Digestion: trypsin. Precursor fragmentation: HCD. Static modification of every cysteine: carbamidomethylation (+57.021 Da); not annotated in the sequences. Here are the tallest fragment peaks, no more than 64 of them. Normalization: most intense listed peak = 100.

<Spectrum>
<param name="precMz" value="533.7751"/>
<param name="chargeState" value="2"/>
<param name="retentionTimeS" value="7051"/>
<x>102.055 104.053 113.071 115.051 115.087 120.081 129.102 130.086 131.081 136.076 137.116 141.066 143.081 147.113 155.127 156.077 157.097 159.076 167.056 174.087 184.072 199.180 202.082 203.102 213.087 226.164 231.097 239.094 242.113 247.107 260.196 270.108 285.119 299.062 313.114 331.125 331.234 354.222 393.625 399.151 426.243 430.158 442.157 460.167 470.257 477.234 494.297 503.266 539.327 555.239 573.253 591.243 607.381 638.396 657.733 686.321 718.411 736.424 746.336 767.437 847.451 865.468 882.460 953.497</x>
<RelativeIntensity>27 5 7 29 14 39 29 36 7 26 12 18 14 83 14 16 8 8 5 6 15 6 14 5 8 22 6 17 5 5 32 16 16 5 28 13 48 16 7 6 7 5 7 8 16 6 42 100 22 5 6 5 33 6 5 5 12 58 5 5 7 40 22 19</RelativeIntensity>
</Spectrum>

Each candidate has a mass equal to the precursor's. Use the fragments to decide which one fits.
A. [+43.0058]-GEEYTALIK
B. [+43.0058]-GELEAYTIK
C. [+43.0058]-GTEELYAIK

Best fit: C
The b and y ion matches total 2 for A, 2 for B and 11 for C.

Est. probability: 0.99
Assigned peaks: 102.055 -> imm(E), 129.102 -> y1-H2O, 130.086 -> y1-NH3, 136.076 -> imm(Y), 147.113 -> y1, 174.087 -> a2, 184.072 -> b2-H2O, 202.082 -> b2, 203.102 -> internal-TE-CO, 213.087 -> internal-TE-H2O, 231.097 -> internal-TE, 260.196 -> y2, 313.114 -> b3-H2O, 331.125 -> b3, 331.234 -> y3, 442.157 -> b4-H2O, 460.167 -> b4, 477.234 -> internal-ELYA, 494.297 -> y4, 555.239 -> b5-H2O, 573.253 -> b5, 607.381 -> y5, 718.411 -> y6-H2O, 736.424 -> y6, 847.451 -> y7-H2O, 865.468 -> y7